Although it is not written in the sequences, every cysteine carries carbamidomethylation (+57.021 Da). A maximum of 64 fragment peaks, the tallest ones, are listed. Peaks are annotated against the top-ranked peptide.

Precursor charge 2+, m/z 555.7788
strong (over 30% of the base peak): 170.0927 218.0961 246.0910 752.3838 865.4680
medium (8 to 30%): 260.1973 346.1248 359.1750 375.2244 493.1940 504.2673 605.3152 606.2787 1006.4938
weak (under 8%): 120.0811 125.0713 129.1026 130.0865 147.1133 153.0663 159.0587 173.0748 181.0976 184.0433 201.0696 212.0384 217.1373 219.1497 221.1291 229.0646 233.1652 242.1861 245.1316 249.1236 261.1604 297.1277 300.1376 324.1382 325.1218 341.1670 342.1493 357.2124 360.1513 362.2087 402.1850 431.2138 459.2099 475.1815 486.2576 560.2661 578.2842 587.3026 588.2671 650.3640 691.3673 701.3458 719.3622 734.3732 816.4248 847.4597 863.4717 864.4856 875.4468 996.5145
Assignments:
120.0811 → Imm-F
129.1026 → y1-H2O
130.0865 → y1-NH3
147.1133 → y1
217.1373 → internal MI-CO
218.0961 → a2
221.1291 → internal FT-CO
229.0646 → b2-NH3
233.1652 → internal IF-CO
242.1861 → y2-H2O
245.1316 → internal MI
246.0910 → b2
249.1236 → internal FT
260.1973 → y2
261.1604 → internal IF
341.1670 → b3-H2O
342.1493 → b3-NH3
346.1248 → internal TED
357.2124 → y3-H2O
359.1750 → b3
362.2087 → internal IFT
375.2244 → y3
459.2099 → internal TEDL
486.2576 → y4-H2O
493.1940 → internal FTED
504.2673 → y4
587.3026 → y5-H2O
605.3152 → y5
734.3732 → y6-H2O
752.3838 → y6
847.4597 → y7-H2O
865.4680 → y7
996.5145 → y8
Candidate: NMIFTEDLK
Confidence: very high, 99%
Modifications: none
Precursor mass error: +0.3 ppm
Source protein: Pentatricopeptide repeat-containing protein 2, mitochondrial-like (LOC113504744, A0A7E5WRQ0)
Organism: Trichoplusia ni
Residues whose order the peaks leave open: none

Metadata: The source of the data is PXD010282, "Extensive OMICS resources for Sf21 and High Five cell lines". Species in the dataset: Spodoptera frugiperda and Trichoplusia ni. The digestion used trypsin. Peaks come from MaxQuant's processed lists, in which most multiply charged fragments are given as 1+.